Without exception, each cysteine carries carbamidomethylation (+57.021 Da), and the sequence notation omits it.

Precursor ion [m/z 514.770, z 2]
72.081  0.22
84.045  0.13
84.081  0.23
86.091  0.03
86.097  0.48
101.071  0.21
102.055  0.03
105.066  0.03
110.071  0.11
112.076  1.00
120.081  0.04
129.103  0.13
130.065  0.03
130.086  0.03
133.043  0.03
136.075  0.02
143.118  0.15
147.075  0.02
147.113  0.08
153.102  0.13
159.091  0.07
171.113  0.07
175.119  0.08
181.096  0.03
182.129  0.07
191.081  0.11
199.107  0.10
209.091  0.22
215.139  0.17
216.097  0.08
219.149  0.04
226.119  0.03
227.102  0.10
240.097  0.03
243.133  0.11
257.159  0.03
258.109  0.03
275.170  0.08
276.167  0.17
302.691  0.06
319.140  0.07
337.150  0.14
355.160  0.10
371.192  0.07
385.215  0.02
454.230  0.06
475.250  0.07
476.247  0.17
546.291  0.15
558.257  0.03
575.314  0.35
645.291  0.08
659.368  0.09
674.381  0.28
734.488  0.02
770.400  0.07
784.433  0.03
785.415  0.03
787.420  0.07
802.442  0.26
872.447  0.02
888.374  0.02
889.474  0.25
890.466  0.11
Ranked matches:
1) [Acetyl]-PSQVVAETR: 0.99
Mods: acetylation on the N-terminus
Chemical formula: C43H73N13O16
Calculated monoisotopic mass: 1027.5298 Da
Bond coverage: 7 of 8
Protein match: Elongation factor 2 (EEF2, P13639)
Residues: 831-839
Order not fixed by the main ion series: A6-E7
Identified fragments:
- 72.081: imm. V
- 84.045: imm. E-H2O
- 101.071: imm. Q
- 102.055: imm. E
- 112.076: a1+
- 143.118: int. VA-CO
- 171.113: int. VA
- 175.119: y1+
- 199.107: a2+
- 209.091: b2-H2O+
- 216.097: int. SQ
- 227.102: b2+
- 276.167: y2+
- 337.150: b3-H2O+
- 355.160: b3+
- 454.230: b4+
- 476.247: y4+
- 575.314: y5+
- 674.381: y6+
- 784.433: y7-H2O+
- 785.415: y7-NH3+
- 802.442: y7+
- 872.447: y8-NH3+
- 889.474: y8+

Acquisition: Species: Homo sapiens. Recorded for this sample: strain: OVISE; material: cultured cells; genotype: ARID1A mutant with tet-inducible wild-type ARID1A; treatment: doxycycline (ARID1A induction); dose: 1 µg/ml; time: 96 h; medium: RPMI 1640 with 10% fetal calf serum. Proteins were cut into peptides with trypsin. The technique used to fragment the peptides was HCD.